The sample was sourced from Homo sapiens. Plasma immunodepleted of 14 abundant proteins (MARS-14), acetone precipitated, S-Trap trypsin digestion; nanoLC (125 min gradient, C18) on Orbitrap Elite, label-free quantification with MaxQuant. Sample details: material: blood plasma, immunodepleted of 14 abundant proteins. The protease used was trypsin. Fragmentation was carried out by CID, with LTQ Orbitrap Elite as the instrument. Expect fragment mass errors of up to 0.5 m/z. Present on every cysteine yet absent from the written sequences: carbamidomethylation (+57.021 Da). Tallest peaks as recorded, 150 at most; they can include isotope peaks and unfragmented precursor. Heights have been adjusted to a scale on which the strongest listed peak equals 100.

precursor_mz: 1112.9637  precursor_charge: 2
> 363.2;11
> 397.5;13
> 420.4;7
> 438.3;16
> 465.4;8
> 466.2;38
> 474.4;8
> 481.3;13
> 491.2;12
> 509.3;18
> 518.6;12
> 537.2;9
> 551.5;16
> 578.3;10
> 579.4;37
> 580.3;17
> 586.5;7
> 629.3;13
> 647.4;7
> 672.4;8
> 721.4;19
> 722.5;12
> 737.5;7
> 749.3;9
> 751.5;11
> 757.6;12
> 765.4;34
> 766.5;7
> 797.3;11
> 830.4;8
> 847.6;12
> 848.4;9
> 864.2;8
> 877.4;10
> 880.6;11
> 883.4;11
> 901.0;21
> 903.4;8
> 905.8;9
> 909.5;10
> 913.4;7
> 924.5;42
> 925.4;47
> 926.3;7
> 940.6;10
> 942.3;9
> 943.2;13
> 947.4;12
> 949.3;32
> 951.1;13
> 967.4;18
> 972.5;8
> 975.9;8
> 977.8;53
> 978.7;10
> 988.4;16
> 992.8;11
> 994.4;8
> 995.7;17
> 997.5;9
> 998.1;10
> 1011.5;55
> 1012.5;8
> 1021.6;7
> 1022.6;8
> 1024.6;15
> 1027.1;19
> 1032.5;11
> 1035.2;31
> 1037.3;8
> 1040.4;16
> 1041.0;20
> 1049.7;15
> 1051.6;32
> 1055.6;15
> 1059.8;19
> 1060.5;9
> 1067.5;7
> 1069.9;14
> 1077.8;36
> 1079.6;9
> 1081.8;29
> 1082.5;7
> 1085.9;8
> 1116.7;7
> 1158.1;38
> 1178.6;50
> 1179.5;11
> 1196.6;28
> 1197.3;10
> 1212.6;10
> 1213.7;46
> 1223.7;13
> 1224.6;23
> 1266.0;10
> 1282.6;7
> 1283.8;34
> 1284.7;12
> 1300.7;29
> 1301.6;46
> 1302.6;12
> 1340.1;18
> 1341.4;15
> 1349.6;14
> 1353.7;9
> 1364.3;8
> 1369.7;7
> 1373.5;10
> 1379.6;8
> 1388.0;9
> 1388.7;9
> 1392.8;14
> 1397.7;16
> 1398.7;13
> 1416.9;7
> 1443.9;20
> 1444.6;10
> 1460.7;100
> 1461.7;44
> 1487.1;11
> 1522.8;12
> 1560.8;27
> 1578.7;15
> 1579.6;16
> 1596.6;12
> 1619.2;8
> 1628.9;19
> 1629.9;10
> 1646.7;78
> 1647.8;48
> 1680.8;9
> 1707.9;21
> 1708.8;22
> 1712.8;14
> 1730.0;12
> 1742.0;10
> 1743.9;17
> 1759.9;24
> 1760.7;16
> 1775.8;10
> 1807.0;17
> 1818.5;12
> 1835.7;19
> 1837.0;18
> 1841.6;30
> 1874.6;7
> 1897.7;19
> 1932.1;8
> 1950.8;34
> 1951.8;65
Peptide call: (+27.99)-QDGHLWCSTTSNYEQDQK
Confidence: good, 85%
Elemental formula: C92H133N27O36S
Matched intensity: 42%
Cleavages seen: 14 of 17
Protein: Fibronectin (FN1, P02751)
Location: 380-397
Protein's organism: Homo sapiens
Observed mass: 2223.913 Da
Residues the ladder does not order: N12-Y13, Q17-K18
Peak annotations:
  647.4 y5
  924.5 y7
  1011.5 y8
  1213.7 y10
  1300.7 y11
  1460.7 y12
  1646.7 y13
  1759.9 y14
  880.6 y14 2+
  949.3 y15 2+
  977.8 y16 2+
  1035.2 y17 2+
  466.2 b4
  579.4 b5
  765.4 b6
  925.4 b7
  1301.6 b11
  1578.7 b13
  1707.9 b14
  1835.7 b15
  1950.8 b16
  629.3 y5-H2O
  1282.6 y11-H2O
  1397.7 b12-H2O
  1560.8 b13-H2O
  438.3 a4
  737.5 a6
  1196.6 b10-H2O or y10-NH3
  580.3 b5 M+1
  766.5 b6 M+1
  926.3 b7 M+1
  1302.6 b11 M+1
  1398.7 b12-H2O M+1
  1461.7 y12 M+1
  1579.6 b13 M+1
  1647.8 y13 M+1
  1708.8 b14 M+1